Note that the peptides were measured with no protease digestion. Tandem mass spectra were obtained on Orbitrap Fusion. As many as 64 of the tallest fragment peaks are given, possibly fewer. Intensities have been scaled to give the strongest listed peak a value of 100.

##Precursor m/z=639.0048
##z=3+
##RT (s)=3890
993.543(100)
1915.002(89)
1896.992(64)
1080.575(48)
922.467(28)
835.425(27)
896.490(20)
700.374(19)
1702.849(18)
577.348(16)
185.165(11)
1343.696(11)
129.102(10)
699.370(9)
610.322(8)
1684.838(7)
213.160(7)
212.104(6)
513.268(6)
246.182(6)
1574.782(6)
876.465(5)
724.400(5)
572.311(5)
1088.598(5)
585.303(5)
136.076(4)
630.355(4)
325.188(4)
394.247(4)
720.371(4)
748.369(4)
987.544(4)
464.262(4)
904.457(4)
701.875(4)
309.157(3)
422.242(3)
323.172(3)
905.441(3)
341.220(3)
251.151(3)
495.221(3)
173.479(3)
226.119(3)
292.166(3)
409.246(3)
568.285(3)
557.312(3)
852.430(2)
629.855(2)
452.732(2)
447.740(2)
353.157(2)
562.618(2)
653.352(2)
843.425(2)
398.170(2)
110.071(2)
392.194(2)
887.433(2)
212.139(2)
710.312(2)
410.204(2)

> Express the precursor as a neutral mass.
1913.993 Da, found by subtracting 1.00728 from the m/z and multiplying the difference by 3.

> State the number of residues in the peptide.
A total of 17 residues.

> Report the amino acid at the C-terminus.
It is valine (V).

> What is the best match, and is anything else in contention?
- IVQDGPPQSPPNIYYKV - 0.99

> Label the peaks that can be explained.
y2 at 246.182, y3 at 409.246, y4 at 572.311, y7 at 896.490, y8 at 993.543, y9 at 1080.575, y11 2+ at 653.352, y12 2+ at 701.875, y14 at 1574.782, y15 at 1702.849, y15 3+ at 568.285, b2 at 213.160, b3 at 341.220, b5 at 513.268, b6 at 610.322, b9 at 922.467, b13 at 1343.696, y15-H2O at 1684.838, b9-H2O at 904.457, b9-NH3 at 905.441, a2 at 185.165, p at 1915.002, PN internal at 212.104, PQ internal at 226.119, YK internal at 292.166, PPN internal at 309.157, PPQ internal at 323.172, PNI internal at 325.188, QDGP internal at 398.170, PPQS internal at 410.204, PPNI internal at 422.242, PPNIY internal at 585.303, PPNIYY internal at 748.369, immonium Y at 136.076